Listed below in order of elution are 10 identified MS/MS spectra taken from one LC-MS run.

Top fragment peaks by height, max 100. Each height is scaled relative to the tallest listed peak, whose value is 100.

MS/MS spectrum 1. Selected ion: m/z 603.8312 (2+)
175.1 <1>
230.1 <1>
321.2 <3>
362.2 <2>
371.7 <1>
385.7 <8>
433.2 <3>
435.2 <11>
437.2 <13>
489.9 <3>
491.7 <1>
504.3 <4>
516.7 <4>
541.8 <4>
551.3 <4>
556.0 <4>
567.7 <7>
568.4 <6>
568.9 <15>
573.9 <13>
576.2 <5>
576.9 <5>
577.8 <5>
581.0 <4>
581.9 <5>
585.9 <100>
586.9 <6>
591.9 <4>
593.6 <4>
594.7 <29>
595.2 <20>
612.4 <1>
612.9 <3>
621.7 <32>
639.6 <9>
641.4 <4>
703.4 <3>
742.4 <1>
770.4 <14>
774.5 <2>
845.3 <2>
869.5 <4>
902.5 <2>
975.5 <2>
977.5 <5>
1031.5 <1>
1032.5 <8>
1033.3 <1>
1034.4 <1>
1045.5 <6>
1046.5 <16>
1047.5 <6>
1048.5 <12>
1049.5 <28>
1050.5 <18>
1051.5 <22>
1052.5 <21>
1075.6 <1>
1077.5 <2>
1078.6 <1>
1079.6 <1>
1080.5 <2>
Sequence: (+304.21)-GAAHEVYR
Match probability: 99%
Elemental formula: C47[13C]7H84N14[15N]2O15
Precursor mass error: +0.1 ppm
Organism: Streptomyces formicae
Order not shown by the fragments: none
Assignments: 175.1 [y1], 433.2 [b2], 435.2 [b6 2+], 437.2 [y3], 504.3 [b3], 594.7 [parent-H2O 2+], 641.4 [b4], 703.4 [y5], 770.4 [b5], 774.5 [y6], 845.3 [y7], 869.5 [b6], 1032.5 [b7]

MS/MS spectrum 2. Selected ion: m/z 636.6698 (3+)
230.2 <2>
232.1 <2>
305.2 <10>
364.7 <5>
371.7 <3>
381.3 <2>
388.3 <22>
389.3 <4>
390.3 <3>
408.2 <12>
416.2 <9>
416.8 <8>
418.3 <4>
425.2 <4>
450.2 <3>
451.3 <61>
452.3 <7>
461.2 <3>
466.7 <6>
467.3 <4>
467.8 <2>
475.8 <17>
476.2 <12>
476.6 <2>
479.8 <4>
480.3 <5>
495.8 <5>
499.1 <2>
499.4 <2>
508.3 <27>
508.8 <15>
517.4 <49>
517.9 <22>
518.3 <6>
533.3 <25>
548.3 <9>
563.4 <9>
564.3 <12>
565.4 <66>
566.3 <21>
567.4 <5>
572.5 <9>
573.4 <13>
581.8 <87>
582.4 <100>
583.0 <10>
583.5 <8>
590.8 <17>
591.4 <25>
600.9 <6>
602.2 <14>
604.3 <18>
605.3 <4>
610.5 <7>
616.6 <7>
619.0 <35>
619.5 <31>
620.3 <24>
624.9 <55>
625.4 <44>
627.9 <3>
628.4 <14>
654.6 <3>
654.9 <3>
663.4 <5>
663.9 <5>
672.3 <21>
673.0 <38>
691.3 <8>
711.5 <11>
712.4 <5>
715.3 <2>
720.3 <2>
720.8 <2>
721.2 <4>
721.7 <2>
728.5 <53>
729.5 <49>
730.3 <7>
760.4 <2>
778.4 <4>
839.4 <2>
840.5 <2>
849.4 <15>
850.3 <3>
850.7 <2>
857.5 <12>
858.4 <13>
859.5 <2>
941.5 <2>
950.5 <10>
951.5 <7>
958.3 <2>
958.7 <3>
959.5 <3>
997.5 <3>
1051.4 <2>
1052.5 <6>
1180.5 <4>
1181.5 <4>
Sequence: (+304.21)-GGNASSATTEYNK(+304.21)
Match probability: 99%
Elemental formula: C68[13C]14H132N18[15N]4O29
Precursor mass error: -0.3 ppm
Organism: Streptomyces formicae
Order not shown by the fragments: G1-N3
Assignments: 416.2 [b7-H2O 2+], 425.2 [b7 2+], 451.3 [y1], 452.3 [y1 13C], 475.8 [b8 2+], 517.4 [b9-H2O 2+], 533.3 [b3], 548.3 [y2-NH3], 565.4 [y2], 566.3 [y2 13C], 581.8 [b10-H2O 2+], 590.8 [b10 2+], 604.3 [b4], 605.3 [b4 13C], 672.3 [b11 2+], 691.3 [b5], 711.5 [y3-NH3], 712.4 [y3-NH3 13C], 728.5 [y3], 760.4 [b6-H2O], 778.4 [b6], 839.4 [y4-H2O], 849.4 [b7], 850.3 [b7 13C], 857.5 [y4], 941.5 [y5-NH3], 950.5 [b8], 951.5 [b8 13C], 958.7 [y5], 1180.5 [b10]

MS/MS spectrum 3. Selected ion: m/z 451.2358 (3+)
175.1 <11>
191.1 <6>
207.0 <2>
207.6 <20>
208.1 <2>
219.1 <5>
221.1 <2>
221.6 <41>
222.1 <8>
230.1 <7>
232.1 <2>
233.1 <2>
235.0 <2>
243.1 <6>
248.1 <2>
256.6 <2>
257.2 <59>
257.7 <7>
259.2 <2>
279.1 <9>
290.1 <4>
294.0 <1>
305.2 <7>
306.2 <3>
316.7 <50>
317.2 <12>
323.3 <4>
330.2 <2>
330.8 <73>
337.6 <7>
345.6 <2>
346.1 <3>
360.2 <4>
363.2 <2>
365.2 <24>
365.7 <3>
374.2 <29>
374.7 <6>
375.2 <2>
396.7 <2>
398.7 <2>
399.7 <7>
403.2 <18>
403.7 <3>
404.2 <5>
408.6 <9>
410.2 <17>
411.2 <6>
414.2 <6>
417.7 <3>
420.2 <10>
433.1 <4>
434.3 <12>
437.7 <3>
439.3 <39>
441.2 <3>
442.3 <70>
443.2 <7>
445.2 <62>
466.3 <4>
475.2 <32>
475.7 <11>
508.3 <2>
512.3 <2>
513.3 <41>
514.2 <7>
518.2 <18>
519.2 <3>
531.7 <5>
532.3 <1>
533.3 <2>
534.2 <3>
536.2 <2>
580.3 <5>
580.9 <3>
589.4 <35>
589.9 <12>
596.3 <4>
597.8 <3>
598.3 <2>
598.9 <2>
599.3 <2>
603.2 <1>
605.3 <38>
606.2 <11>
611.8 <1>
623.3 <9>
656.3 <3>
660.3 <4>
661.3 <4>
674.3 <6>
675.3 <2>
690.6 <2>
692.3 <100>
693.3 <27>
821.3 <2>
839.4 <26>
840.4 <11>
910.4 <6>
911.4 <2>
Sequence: (+304.21)-HAFSSDLDR
Match probability: 99%
Elemental formula: C52[13C]7H91N15[15N]2O19
Precursor mass error: +0.2 ppm
Organism: Streptomyces formicae
Order not shown by the fragments: none
Assignments: 175.1 [y1], 221.6 [b1 2+], 257.2 [b2 2+], 290.1 [y2], 330.8 [b3 2+], 365.2 [b4-H2O 2+], 374.2 [b4 2+], 403.2 [y3], 408.6 [b5-H2O 2+], 414.2 [a1], 417.7 [b5 2+], 420.2 [y7 2+], 442.3 [b1], 443.2 [b1 13C], 445.2 [parent-H2O 3+], 475.2 [b6 2+], 513.3 [b2], 514.2 [b2 13C], 518.2 [y4], 519.2 [y4 13C], 589.4 [b8 2+], 605.3 [y5], 606.2 [y5 13C], 660.3 [b3], 692.3 [y6], 693.3 [y6 13C], 839.4 [y7], 840.4 [y7 13C], 910.4 [y8], 911.4 [y8 13C]

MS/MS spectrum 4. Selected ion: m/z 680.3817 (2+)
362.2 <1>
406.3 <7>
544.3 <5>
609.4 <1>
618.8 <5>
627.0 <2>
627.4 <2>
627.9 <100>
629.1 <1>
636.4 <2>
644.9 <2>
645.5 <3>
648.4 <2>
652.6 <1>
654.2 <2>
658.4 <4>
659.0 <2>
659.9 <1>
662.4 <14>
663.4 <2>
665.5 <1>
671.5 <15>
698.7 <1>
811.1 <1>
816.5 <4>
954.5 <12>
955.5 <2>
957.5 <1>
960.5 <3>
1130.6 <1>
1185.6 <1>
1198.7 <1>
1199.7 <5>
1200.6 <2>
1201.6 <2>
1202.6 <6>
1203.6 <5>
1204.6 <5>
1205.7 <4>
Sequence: (+304.21)-TPALEGSPQR
Match probability: 90%
Elemental formula: C52[13C]7H99N15[15N]2O19
Precursor mass error: +0.7 ppm
Organism: Streptomyces formicae
Order not shown by the fragments: P2-E5, G6-S7, P8-Q9
Assignments: 406.3 [b1], 544.3 [y5], 671.5 [parent-H2O 2+], 816.5 [b5], 954.5 [y9], 955.5 [y9 13C], 960.5 [b7], 1185.6 [b9]

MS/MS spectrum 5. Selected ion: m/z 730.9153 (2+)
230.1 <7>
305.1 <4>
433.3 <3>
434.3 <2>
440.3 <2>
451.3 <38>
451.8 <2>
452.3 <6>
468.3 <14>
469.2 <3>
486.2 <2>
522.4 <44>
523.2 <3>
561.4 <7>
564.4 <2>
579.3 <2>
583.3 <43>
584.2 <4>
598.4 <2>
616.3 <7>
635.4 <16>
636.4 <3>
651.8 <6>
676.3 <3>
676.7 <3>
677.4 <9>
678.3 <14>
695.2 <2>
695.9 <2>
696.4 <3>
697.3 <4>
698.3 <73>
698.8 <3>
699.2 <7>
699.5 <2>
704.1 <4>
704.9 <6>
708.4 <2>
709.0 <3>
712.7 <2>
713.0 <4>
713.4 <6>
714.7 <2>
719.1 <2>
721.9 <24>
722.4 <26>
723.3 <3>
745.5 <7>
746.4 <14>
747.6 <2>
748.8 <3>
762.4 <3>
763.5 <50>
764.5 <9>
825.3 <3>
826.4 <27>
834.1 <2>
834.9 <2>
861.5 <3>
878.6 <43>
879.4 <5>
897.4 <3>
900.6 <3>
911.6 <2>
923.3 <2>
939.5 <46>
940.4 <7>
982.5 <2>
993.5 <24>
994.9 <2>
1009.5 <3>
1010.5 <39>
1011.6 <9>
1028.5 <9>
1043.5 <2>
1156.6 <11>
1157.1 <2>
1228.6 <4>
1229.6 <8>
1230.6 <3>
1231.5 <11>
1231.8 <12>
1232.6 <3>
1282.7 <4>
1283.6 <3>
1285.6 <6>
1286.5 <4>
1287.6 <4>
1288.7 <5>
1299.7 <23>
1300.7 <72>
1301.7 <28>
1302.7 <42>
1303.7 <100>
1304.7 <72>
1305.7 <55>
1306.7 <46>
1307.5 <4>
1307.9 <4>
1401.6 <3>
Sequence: (+304.21)-YDDQIAK(+304.21)
Match probability: 99%
Elemental formula: C53[13C]14H107N11[15N]4O20
Precursor mass error: -0.5 ppm
Order not shown by the fragments: none
Assignments: 433.3 [y1-H2O], 440.3 [a1], 451.3 [y1], 468.3 [b1], 469.2 [b1 13C], 522.4 [y2], 523.2 [y2 13C], 583.3 [b2], 584.2 [b2 13C], 635.4 [y3], 636.4 [y3 13C], 698.3 [b3], 721.9 [parent-H2O 2+], 745.5 [y4-H2O], 746.4 [y4-NH3], 747.6 [y4-NH3 13C], 763.5 [y4], 764.5 [y4 13C], 826.4 [b4], 861.5 [y5-NH3], 878.6 [y5], 939.5 [b5], 940.4 [b5 13C], 982.5 [a6], 993.5 [y6], 1010.5 [b6], 1011.6 [b6 13C]

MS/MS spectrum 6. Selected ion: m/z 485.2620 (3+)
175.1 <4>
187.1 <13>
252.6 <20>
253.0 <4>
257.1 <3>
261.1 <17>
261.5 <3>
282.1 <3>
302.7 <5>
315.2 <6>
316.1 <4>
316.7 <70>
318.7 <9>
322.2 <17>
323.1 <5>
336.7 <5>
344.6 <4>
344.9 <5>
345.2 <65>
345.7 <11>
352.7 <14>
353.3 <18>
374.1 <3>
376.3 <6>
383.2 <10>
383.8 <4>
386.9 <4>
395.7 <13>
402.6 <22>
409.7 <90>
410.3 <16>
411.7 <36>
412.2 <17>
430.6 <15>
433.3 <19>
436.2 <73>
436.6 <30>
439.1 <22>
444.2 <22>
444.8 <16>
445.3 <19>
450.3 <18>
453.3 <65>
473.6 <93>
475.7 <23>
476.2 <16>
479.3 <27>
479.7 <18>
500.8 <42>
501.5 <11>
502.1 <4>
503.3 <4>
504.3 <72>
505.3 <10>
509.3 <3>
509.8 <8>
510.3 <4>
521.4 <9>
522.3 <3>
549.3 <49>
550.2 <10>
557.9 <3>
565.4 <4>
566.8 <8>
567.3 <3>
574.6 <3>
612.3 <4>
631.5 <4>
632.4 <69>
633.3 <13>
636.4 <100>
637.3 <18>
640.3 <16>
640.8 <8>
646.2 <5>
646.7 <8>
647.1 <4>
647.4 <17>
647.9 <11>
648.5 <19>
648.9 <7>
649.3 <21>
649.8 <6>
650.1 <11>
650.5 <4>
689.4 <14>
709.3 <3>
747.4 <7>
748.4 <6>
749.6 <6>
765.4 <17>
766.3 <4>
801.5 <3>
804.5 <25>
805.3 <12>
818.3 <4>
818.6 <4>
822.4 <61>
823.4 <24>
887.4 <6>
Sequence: (+304.21)-AGAQGESLNFR
Match probability: 99%
Elemental formula: C56[13C]7H101N17[15N]2O20
Precursor mass error: -0.3 ppm
Organism: Streptomyces formicae
Order not shown by the fragments: none
Assignments: 175.1 [y1], 318.7 [y5 2+], 322.2 [y2], 345.2 [b5 2+], 376.3 [b1], 383.2 [y6 2+], 409.7 [b6 2+], 411.7 [y7 2+], 433.3 [b2], 436.2 [y3], 444.2 [b7-H2O 2+], 453.3 [b7 2+], 475.7 [y8 2+], 500.8 [b8-H2O 2+], 504.3 [b3], 505.3 [b3 13C], 509.8 [b8 2+], 549.3 [y4], 550.2 [y4 13C], 566.8 [b9 2+], 632.4 [b4], 633.3 [b4 13C], 636.4 [y5], 637.3 [y5 13C], 640.3 [b10 2+], 689.4 [b5], 747.4 [y6-H2O], 765.4 [y6], 766.3 [y6 13C], 822.4 [y7], 823.4 [y7 13C]

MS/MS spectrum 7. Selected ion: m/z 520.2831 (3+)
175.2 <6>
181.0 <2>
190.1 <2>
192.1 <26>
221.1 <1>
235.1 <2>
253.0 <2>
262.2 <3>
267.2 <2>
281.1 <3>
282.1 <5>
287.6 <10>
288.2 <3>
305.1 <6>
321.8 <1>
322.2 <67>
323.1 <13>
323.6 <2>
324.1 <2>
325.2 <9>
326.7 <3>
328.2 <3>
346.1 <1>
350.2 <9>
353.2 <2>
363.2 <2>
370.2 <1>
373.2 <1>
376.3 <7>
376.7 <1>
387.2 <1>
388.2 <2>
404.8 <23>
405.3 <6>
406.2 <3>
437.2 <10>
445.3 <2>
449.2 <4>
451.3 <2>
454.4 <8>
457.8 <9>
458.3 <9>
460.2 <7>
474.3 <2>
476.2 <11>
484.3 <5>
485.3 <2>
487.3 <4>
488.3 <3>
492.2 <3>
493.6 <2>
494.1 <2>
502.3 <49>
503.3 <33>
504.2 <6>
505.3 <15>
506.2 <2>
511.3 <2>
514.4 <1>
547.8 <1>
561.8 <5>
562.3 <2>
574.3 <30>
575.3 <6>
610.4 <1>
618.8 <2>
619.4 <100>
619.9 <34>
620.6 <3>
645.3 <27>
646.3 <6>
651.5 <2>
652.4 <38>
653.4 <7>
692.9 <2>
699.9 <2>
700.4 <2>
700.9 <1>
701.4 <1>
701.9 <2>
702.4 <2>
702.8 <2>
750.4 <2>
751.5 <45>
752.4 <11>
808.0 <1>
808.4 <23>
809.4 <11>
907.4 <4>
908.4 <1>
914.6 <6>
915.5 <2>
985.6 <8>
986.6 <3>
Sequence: (+304.21)-TVFVYAHDFR
Match probability: 99%
Elemental formula: C68[13C]7H108N16[15N]2O18
Precursor mass error: +0.7 ppm
Order not shown by the fragments: T1-V2
Assignments: 175.2 [y1], 287.6 [y4 2+], 305.1 [y2-NH3], 322.2 [y2], 404.8 [y6 2+], 437.2 [y3], 454.4 [y7 2+], 457.8 [b5 2+], 505.3 [b2], 506.2 [b2 13C], 561.8 [b7 2+], 574.3 [y4], 575.3 [y4 13C], 619.4 [b8 2+], 645.3 [y5], 646.3 [y5 13C], 652.4 [b3], 653.4 [b3 13C], 692.9 [b9 2+], 751.5 [b4], 752.4 [b4 13C], 808.4 [y6], 809.4 [y6 13C], 907.4 [y7], 908.4 [y7 13C], 914.6 [b5], 915.5 [b5 13C], 985.6 [b6], 986.6 [b6 13C]

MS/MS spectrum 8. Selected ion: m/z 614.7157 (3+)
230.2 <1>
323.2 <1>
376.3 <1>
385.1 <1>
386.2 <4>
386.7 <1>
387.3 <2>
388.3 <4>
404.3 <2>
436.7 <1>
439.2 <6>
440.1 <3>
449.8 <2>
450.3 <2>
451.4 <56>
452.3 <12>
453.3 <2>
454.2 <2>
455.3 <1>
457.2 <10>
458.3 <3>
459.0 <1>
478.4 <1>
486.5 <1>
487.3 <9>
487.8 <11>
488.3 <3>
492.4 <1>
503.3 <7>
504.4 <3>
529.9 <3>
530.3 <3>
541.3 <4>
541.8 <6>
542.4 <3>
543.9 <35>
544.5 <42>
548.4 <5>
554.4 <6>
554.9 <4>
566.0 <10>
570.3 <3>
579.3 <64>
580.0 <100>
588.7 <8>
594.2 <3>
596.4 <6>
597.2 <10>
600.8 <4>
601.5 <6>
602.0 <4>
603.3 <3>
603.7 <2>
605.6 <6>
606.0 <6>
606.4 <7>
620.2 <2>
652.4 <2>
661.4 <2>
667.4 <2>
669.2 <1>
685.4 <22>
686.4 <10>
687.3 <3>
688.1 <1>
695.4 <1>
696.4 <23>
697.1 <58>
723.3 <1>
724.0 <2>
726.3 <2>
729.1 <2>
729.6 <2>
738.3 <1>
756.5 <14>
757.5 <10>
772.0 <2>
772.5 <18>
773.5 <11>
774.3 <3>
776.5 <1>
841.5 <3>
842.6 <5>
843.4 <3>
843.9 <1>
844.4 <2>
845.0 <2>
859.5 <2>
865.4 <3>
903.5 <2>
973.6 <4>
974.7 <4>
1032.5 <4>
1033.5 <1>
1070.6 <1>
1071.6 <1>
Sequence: (+304.21)-VVLGVSGGIAAYK(+304.21)
Match probability: 99%
Elemental formula: C73[13C]14H146N16[15N]4O22
Precursor mass error: -1.0 ppm
Organism: Streptomyces formicae
Order not shown by the fragments: L3-V5, S6-G8, A11-Y12
Assignments: 404.3 [b1], 451.4 [y1], 452.3 [y1 13C], 487.3 [b8 2+], 503.3 [b2], 504.4 [b2 13C], 543.9 [b9 2+], 579.3 [b10 2+], 596.4 [y2-H2O], 685.4 [y3], 686.4 [y3 13C], 696.4 [b12 2+], 756.5 [y4], 772.5 [b5], 773.5 [b5 13C], 841.5 [b6-H2O], 973.6 [b8]

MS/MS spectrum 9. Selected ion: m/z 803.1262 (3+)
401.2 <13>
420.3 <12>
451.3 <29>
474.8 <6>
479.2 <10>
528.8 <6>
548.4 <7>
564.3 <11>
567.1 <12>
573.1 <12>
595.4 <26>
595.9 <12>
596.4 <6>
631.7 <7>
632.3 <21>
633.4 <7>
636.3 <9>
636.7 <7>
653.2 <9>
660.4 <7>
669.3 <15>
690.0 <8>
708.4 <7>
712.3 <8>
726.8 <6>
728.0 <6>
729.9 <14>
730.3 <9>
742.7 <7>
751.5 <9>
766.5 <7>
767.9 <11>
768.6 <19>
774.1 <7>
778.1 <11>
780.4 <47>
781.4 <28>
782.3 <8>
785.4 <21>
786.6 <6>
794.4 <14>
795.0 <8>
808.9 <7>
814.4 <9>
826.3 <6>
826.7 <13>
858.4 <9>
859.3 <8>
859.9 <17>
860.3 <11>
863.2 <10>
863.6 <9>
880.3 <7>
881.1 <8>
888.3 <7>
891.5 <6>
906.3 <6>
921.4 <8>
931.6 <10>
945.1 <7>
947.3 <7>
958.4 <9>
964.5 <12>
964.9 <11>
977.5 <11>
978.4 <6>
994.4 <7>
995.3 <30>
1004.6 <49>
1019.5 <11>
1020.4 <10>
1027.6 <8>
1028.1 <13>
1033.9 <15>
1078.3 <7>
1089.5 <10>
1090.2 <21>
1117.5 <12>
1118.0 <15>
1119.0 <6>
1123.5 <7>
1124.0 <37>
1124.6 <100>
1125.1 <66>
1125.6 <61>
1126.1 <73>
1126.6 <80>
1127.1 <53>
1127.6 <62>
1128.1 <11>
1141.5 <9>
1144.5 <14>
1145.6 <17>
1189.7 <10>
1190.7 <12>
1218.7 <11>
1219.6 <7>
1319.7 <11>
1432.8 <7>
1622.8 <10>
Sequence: (+304.21)-DFVNPVIEGLWK(+304.21)PER
Match probability: 90%
Elemental formula: C100[13C]14H177N23[15N]4O29
Precursor mass error: +0.5 ppm
Organism: Streptomyces formicae
Order not shown by the fragments: V3-N4, P5-I7, G9-L10, W11-K12, P13-E14
Assignments: 401.2 [y3], 420.3 [b1], 567.1 [y6 2+ or b2], 595.4 [y7 2+], 780.4 [b4], 781.4 [b4 13C], 814.4 [y11 2+], 921.4 [y13 2+], 994.4 [y14 2+], 1019.5 [y5], 1089.5 [b7], 1117.5 [b14 2+], 1189.7 [y7], 1218.7 [b8], 1219.6 [b8 13C]

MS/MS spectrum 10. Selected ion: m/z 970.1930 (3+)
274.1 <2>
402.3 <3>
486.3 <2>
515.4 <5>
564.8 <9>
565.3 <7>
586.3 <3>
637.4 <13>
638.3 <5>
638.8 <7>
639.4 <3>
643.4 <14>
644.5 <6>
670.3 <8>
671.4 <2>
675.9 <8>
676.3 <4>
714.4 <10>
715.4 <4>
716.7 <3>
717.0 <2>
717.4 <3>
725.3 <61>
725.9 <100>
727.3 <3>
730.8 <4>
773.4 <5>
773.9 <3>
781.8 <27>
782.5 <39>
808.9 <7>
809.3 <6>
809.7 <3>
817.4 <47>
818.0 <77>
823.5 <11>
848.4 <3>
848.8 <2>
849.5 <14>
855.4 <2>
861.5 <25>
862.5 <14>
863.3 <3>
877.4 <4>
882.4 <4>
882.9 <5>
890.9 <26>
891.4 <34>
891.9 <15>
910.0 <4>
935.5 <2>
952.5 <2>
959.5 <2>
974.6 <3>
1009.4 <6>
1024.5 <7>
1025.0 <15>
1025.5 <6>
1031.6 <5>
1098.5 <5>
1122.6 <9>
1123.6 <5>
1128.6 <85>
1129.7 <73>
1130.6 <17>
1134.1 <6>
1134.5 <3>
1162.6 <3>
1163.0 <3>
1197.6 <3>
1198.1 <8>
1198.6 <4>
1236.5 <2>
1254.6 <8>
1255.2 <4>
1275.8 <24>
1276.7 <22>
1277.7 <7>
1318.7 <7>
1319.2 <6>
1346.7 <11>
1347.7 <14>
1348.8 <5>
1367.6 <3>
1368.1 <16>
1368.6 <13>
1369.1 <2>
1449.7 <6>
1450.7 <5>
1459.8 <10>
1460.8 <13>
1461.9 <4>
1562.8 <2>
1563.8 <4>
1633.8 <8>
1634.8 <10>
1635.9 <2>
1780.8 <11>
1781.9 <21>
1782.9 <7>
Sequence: (+304.21)-SDYPNQINNVLAFPGIFAGALQVR
Match probability: 99%
Elemental formula: C127[13C]7H207N33[15N]2O37
Precursor mass error: +0.1 ppm
Order not shown by the fragments: S1-Y3, P4-I7, N9-V10
Assignments: 274.1 [y2], 402.3 [y3], 515.4 [y4], 564.8 [y11 2+], 586.3 [y5], 643.4 [y6], 644.5 [y6 13C], 670.3 [b3], 671.4 [b3 13C], 714.4 [y7], 715.4 [y7 13C], 725.3 [b10 2+], 781.8 [b11 2+], 817.4 [b12 2+], 861.5 [y8], 862.5 [y8 13C], 891.4 [b13 2+], 974.6 [y9], 1025.0 [b16 2+], 1031.6 [y10], 1122.6 [b7], 1123.6 [b7 13C], 1128.6 [y11], 1129.7 [y11 13C], 1236.5 [b8], 1254.6 [b21 2+], 1275.8 [y12], 1276.7 [y12 13C], 1346.7 [y13], 1368.1 [b23 2+], 1449.7 [b10], 1450.7 [b10 13C], 1459.8 [y14], 1562.8 [b11], 1633.8 [b12], 1780.8 [b13]

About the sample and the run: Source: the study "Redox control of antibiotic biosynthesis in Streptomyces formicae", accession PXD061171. The sample was sourced from Streptomyces formicae. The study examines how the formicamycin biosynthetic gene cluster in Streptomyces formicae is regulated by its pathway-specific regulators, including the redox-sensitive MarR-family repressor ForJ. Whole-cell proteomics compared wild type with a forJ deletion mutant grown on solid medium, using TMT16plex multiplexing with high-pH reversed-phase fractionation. Experimental condition: material: whole-cell biomass; medium: SFM agar; time: 5 days growth. Protease: trypsin. Peptides were fragmented with CID and the spectra were recorded on Orbitrap Eclipse. Fragment m/z values are accurate only to about 0.5.